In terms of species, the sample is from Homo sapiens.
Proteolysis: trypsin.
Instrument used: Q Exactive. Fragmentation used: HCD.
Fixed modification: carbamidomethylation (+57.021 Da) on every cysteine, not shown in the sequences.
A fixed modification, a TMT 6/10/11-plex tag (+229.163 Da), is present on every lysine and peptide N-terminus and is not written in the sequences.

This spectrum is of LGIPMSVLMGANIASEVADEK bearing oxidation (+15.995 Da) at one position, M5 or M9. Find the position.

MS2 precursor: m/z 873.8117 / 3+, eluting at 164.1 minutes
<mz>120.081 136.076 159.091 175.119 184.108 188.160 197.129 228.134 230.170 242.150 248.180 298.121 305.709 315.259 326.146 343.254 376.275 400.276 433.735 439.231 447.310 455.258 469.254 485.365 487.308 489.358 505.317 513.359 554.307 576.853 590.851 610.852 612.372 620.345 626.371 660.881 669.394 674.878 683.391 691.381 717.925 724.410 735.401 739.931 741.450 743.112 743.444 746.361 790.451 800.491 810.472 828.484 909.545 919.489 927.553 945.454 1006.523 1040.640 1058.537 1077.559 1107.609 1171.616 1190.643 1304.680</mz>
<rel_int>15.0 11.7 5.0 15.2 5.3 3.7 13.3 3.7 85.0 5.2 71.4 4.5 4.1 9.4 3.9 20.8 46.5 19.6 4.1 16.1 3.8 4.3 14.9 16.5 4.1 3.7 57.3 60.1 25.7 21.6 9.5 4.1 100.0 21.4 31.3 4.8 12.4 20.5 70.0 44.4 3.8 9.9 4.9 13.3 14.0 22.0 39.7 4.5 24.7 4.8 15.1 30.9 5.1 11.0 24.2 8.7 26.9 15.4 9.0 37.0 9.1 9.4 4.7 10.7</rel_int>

b6 at 828.484, b7 at 927.553 and b8 at 1040.640 can be explained by M9 but not by M5. site: M9 | peptide: LGIPMSVLM[+15.9949]GANIASEVADEK.

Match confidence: 99%
Peaks accounted for:
  228.134 internal NI
  230.170 intact tag
  315.259 a1
  343.254 b1
  376.275 y1
  400.276 b2
  485.365 a3
  487.308 y2-H2O
  505.317 y2
  513.359 b3
  620.345 y3
  691.381 y4
  741.450 b5
  790.451 y5
  800.491 a6
  810.472 b6-H2O
  828.484 b6
  909.545 b7-H2O
  919.489 y6
  927.553 b7
  1006.523 y7
  1040.640 b8
  1077.559 y8
  1190.643 y9
  1304.680 y10